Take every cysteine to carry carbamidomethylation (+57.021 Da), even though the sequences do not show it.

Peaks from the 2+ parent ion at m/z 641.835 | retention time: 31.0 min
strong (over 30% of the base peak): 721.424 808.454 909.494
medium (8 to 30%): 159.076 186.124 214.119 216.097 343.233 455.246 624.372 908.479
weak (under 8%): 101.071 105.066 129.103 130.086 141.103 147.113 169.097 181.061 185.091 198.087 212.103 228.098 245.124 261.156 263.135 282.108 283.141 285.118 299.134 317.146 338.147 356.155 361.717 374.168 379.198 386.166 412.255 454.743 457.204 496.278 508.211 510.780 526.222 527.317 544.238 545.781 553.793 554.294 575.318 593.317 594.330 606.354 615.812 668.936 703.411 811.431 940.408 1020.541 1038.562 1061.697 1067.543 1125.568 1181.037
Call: ASSQTSPPPSPVK [99%]
PTMs: none
Molecular formula: C55H91N15O20
Calculated monoisotopic mass: 1281.6565 Da
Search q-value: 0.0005
Protein: AT25667p (CG5122, Q8MSL6)
Species: Drosophila melanogaster
Precursor neutral mass: 1281.655 Da
Order not shown by the fragments: A1-S2, S3-Q4, P9-S10, P11-V12
What each peak is:
147.11 → y1+
343.23 → y3+
527.32 → y5+
624.37 → y6+
721.42 → y7+
808.45 → y8+
909.49 → y9+
159.08 → b2+
374.17 → b4+
129.10 → y1-H2O+
130.09 → y1-NH3+
412.26 → y4-H2O+
606.35 → y6-H2O+
703.41 → y7-H2O+
1020.54 → y10-NH3+
553.79 → y11-H2O++
554.29 → y11-NH3++
228.10 → b3-H2O+
356.16 → b4-H2O+
457.20 → b5-H2O+
544.24 → b6-H2O+
185.09 → int(SP)
198.09 → int(SQ-H2O)
216.10 → int(SQ)
299.13 → int(SQT-H2O)
317.15 → int(SQT)
379.20 → int(SPPP)
575.32 → int(PPPSPV)
101.07 → immonium Q

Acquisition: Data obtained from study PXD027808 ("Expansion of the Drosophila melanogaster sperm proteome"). The biological material was derived from Drosophila melanogaster. Experimental condition: strain: w1118; material: sperm from seminal vesicles; time: 7 days old; medium: cornmeal medium. The digestion used trypsin. Data acquired on Q Exactive.